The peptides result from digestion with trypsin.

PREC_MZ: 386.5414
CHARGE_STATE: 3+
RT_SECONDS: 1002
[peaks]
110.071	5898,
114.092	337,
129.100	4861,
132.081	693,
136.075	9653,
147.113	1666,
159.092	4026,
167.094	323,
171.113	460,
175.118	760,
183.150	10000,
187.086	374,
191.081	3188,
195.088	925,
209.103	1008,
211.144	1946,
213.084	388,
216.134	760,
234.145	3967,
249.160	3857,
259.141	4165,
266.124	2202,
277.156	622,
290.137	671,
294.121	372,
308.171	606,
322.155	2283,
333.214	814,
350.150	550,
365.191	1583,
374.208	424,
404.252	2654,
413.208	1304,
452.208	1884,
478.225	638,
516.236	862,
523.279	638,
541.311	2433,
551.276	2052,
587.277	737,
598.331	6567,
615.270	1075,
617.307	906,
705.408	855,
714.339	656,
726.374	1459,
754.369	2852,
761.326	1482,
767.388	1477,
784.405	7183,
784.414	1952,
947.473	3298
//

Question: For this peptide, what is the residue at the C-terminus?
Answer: K, lysine.

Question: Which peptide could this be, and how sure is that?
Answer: PLYWGHAVSK (very high)

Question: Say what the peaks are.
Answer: 147.113 = y(1) | 234.145 = y(2) | 333.214 = y(3) | 404.252 = y(4) | 541.311 = y(5) | 598.331 = y(6) | 784.414 = y(7) | 947.473 = y(8) | 211.144 = b(2) | 374.208 = b(3) | 617.307 = b(5) | 754.369 = b(6) | 413.208 = b(7)^2 | 216.134 = y(2)-18 | 767.388 = y(7)-17 | 183.150 = a(2) | 726.374 = a(6) | 167.094 = internal-GH-28 | 171.113 = internal-AV | 195.088 = internal-GH | 209.103 = internal-HA | 249.160 = internal-LY-28 | 266.124 = internal-GHA | 277.156 = internal-LY | 308.171 = internal-HAV | 322.155 = internal-YW-28 | 350.150 = internal-YW | 365.191 = internal-GHAV | 452.208 = internal-WGHA | 110.071 = H immonium | 136.075 = Y immonium | 159.092 = W immonium

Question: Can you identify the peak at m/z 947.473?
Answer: Assignment for m/z 947.473: y(8), i.e. the last 8 residues (YWGHAVSK), charge 1+.

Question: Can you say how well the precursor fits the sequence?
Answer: Theoretical m/z = 386.5416, thus error = -0.5 ppm.

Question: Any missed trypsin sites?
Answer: No missed cleavages.